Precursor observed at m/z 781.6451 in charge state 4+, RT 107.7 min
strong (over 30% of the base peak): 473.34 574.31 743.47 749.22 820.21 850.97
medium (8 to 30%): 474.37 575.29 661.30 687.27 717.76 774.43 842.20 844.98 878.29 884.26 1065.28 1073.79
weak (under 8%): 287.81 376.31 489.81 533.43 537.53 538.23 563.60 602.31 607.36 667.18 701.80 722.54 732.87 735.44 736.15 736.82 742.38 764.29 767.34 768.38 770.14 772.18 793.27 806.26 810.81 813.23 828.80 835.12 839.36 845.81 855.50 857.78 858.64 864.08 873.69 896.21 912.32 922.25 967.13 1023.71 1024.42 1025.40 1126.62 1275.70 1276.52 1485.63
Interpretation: [TMT6plex]-LMETSMGFSSNAPTS[Phospho]PVVYQLPTK[TMT6plex]
Posterior probability: 95%
Chemical formula: C130[13C]8H222N29[15N]2O44PS2; Precursor error: +1.2 ppm; Matched intensity: 41%; Bonds covered: 8 of 23; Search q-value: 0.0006; Source protein: MAX gene-associated protein (MGA, Q8IWI9); Residues: 837-860; Species: Homo sapiens; Order not shown by the fragments: L1-F8, S9-N11, P13-T14, S15-V18, Y19-Q20, P22-T23
Assigned peaks:
| m/z | ion |
|---|---|
| 743.47 | b12++ |
| 574.31 | y3 |
| 820.21 | y12++ |
| 1073.79 | b18++ |
| 687.27 | y4 |
| 774.43 | b5-NH3 |
| 842.20 | b14++ |
| 376.31 | y1 |
| 855.50 | y13++ |
| 489.81 | y6++ |
| 287.81 | y3++ |
| 1485.63 | b12 |
| 1126.62 | b8 |
| 722.54 | y11-H3PO4++ |

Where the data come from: Biological source: Homo sapiens. Sample details: strain: HEK293T; material: cells; extract: phosphopeptide enrichment (Fe-NTA); fraction: 1. Enzyme: trypsin. Spectra from Orbitrap Fusion Lumos, fragmentation method CID. MS2 resolution: low (0.5 m/z tolerance).